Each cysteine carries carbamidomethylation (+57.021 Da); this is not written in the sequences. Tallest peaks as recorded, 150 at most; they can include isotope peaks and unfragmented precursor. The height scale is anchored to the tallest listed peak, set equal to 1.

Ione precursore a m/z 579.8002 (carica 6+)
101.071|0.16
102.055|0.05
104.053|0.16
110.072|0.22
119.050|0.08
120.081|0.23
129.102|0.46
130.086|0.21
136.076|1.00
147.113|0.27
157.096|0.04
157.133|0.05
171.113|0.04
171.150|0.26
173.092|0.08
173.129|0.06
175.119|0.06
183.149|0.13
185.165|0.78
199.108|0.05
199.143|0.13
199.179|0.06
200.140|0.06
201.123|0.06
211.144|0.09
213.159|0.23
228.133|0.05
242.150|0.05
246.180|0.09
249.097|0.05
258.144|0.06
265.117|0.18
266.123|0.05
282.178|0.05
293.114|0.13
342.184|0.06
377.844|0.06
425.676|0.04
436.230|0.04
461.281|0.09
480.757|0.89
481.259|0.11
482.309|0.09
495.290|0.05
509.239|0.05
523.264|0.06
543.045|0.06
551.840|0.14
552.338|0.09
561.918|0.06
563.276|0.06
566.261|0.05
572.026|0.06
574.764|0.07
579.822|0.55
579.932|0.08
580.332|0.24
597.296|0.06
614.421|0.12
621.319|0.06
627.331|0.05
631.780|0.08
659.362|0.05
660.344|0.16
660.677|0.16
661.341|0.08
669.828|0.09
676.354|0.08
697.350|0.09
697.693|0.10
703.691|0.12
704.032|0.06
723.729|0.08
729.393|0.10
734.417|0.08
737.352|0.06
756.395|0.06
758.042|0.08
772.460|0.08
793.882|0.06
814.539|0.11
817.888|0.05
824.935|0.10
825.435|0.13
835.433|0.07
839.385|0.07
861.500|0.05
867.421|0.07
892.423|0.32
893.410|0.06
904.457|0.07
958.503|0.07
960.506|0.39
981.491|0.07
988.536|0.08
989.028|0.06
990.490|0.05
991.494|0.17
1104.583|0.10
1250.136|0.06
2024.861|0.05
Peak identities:
| m/z | ion |
|---|---|
| 147.113 | y1 |
| 246.180 | y2 |
| 173.129 | y3²⁺ |
| 482.309 | y4 |
| 861.500 | y7 |
| 495.290 | y8²⁺ |
| 551.840 | y9²⁺ |
| 756.395 | y12²⁺ |
| 824.935 | y13²⁺ |
| 660.344 | y16³⁺ |
| 213.159 | b2 |
| 1104.583 | b12 |
| 129.102 | y1-H2O |
| 130.086 | y1-NH3 |
| 981.491 | y16-NH3²⁺ |
| 282.178 | b3-H2O |
| 958.503 | b10-H2O |
| 904.457 | b18-H2O²⁺ |
| 185.165 | a2 |
| 228.133 | int(AGV) |
| 258.144 | int(SGI) |
| 436.230 | int(GIQH) |
| 101.071 | Imm-Q |
| 102.055 | Imm-E |
| 104.053 | Imm-M |
| 110.072 | Imm-H |
| 120.081 | Imm-F |
| 136.076 | Imm-Y |
| 552.338 | y9²⁺ isotope |
| 660.677 | y16³⁺ isotope |
| 825.435 | y13²⁺ isotope |
Best candidate: LVSGIQHPGSAGVYETTQHFM[Oxidation]DIKEHLHVVK
Reliability: fairly confident
Elemental formula: C155H241N43O46S
Theoretical neutral mass: 3472.7562 Da
Precursor mass error: +0.4 ppm
Bonds covered: 12 of 30

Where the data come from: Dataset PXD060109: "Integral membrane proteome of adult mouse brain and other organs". The sample was prepared from Mus musculus. The sample: genotype: wild type; material: spleen; extract: integral membrane fraction (carbonate-extracted); time: adult. Protease for the digest: trypsin.